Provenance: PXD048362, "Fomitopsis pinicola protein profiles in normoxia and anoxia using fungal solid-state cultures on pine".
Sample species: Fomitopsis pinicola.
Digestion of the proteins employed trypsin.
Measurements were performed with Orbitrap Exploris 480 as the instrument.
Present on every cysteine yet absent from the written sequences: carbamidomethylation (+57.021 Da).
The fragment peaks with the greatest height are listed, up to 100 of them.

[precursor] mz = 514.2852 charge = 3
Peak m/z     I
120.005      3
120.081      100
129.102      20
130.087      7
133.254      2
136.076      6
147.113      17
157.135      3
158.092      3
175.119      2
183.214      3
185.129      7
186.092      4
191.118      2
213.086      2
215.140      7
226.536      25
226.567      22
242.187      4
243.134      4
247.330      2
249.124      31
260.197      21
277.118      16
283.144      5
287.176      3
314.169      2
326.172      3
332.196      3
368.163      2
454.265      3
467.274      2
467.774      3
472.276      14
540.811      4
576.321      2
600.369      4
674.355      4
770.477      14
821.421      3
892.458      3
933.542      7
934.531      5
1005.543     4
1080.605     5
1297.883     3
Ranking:
1. FELAFYGLKPDIK (firm, 99%)
Elemental formula: C76H113N15O19
Theoretical neutral mass: 1539.8337 Da
Intensity explained: 76%
Order taken from the database: F1-E2, G7-L8, P10-D11
Marked peaks: 147.113 (y1); 260.197 (y2); 472.276 (y4); 600.369 (y5); 770.477 (y7); 933.542 (y8); 467.274 (y8^2); 1080.605 (y9); 540.811 (y9^2); 576.321 (y10^2); 277.118 (b2); 129.102 (y1-H2O); 130.087 (y1-NH3); 242.187 (y2-H2O); 454.265 (y4-H2O); 249.124 (a2); 157.135 (int. LA-CO); 185.129 (int. LA); 213.086 (int. PD); 215.140 (int. EL-CO); 243.134 (int. EL); 314.169 (int. ELA); 326.172 (int. PDI); 332.196 (int. LAF); 368.163 (int. FYG); 120.081 (immonium F); 136.076 (immonium Y); 467.774 (y8^2+i)